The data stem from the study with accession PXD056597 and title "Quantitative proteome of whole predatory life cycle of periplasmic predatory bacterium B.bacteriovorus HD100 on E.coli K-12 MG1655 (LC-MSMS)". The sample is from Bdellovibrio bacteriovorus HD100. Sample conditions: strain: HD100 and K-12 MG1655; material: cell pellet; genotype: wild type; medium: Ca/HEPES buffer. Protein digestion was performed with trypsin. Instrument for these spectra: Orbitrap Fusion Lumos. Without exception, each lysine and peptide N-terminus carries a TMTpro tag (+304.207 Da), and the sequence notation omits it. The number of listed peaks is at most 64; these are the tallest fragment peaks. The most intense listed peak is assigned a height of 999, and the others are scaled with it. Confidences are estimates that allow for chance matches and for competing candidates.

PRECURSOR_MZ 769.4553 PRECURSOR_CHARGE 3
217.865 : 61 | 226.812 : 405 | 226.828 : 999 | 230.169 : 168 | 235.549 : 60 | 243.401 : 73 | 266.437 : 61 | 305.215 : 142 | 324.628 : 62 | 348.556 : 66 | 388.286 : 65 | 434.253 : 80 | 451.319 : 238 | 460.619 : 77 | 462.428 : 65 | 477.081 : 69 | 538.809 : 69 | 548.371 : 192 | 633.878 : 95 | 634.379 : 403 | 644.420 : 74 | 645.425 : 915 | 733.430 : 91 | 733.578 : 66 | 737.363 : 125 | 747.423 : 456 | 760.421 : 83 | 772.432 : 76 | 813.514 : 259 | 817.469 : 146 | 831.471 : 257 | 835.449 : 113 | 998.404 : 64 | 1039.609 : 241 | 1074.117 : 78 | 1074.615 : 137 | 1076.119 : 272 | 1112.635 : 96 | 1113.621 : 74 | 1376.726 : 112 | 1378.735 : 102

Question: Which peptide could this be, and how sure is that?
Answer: ESTVNKPEPAPPK (99%)

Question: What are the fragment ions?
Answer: whole tag (305.22) | b1 (434.25) | y1 (451.32) | y2 (548.37) | b6++ (634.38) | y3 (645.43) | b8++ (747.42) | y5 (813.51) | b10++ (831.47) | b5 (835.45) | y7 (1039.61)

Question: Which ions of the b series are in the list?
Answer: b1, b5, b6, b8 and b10.